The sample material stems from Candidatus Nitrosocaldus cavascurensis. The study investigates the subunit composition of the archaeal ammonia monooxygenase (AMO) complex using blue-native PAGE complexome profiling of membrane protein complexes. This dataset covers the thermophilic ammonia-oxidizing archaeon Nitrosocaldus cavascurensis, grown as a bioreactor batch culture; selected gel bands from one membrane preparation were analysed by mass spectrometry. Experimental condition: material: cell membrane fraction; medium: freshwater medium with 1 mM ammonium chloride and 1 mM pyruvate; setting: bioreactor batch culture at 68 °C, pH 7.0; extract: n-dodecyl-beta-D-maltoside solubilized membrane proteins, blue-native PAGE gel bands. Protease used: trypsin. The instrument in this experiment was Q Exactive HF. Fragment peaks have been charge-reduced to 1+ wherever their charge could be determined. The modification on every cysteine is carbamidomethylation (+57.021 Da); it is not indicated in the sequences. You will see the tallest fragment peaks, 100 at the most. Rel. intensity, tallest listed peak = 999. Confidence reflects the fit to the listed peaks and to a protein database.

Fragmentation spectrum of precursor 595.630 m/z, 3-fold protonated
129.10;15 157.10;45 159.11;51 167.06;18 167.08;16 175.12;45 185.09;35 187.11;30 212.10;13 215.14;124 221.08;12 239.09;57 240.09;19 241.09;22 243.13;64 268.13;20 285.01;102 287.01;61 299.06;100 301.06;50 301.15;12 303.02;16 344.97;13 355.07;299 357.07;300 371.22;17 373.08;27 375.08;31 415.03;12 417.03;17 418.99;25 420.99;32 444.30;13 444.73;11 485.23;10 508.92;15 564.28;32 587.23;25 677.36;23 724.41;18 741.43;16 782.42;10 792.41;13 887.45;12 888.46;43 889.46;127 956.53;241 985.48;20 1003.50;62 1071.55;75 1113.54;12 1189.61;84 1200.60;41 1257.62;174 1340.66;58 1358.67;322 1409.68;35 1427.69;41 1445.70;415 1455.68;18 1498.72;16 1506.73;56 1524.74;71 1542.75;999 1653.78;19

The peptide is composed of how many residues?
It has 17 residues.

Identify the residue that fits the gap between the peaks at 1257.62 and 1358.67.
The gap is 101.05, which matches threonine (T), residue mass 101.05.

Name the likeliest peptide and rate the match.
LEPSTGEDGGTPAEIRR, 99%

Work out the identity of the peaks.
175.12: y1, 444.30: y3, 741.43: y6, 371.22: y6 2+, 956.53: y9, 1071.55: y10, 1200.60: y11, 1257.62: y12, 1358.67: y13, 1445.70: y14, 1542.75: y15, 243.13: b2, 724.41: y6-NH3, 1340.66: y13-H2O, 1427.69: y14-H2O, 1524.74: y15-H2O, 1653.78: y16-H2O, 215.14: a2, 157.10: internal PS-CO, 167.08: internal PS-H2O, 185.09: internal PS, 587.23: internal PSTGED

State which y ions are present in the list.
y1, y3, y6, y9, y10, y11, y12, y13, y14 and y15.

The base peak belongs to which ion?
Ion y15 is the peak at m/z 1542.75: the last 15 residues (PSTGEDGGTPAEIRR), charge 1+.

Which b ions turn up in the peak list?
b2.